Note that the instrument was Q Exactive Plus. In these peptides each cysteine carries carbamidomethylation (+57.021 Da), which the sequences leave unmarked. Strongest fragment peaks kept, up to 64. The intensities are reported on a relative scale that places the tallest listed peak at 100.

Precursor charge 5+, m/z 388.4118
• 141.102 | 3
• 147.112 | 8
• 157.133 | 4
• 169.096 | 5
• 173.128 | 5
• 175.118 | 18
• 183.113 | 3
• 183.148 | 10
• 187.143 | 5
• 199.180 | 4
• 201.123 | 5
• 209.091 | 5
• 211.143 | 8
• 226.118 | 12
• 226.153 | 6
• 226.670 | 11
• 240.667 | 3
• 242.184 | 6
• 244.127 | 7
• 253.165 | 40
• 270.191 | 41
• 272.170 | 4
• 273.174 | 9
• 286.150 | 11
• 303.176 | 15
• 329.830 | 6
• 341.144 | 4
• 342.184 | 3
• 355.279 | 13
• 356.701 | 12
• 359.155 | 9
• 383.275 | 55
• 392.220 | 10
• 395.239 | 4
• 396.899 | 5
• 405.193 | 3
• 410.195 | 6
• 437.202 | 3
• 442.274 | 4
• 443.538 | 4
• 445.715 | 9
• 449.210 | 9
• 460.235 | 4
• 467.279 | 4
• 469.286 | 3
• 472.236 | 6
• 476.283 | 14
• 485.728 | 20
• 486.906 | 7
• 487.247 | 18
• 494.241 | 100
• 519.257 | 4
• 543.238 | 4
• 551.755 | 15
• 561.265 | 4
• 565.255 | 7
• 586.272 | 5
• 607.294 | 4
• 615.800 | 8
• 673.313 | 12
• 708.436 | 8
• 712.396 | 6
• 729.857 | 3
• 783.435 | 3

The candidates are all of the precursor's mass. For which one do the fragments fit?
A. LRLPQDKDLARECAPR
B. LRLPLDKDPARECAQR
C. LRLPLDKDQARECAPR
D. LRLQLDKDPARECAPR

(B)
Counting the matched b and y ions gives 8 for A, 18 for B, 16 for C and 5 for D.

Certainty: 99%
Peak labels: 175.12: y1, 303.18: y2, 410.20: y6^2, 445.72: y7^2, 494.24: y8^2, 329.83: y8^3, 551.76: y9^2, 615.80: y10^2, 673.31: y11^2, 449.21: y11^3, 729.86: y12^2, 486.91: y12^3, 519.26: y13^3, 270.19: b2, 383.28: b3, 240.67: b4^2, 708.44: b6, 476.28: b8^2, 286.15: y2-17, 437.20: y7-17^2, 485.73: y8-17^2, 543.24: y9-17^2, 607.29: y10-17^2, 253.17: b2-17, 467.28: b8-18^2, 355.28: a3, 141.10: PA-28 internal, 169.10: PA internal, 183.15: LP-28 internal, 211.14: LP internal, 244.13: DK internal, 359.16: DKD internal, 472.24: LDKD internal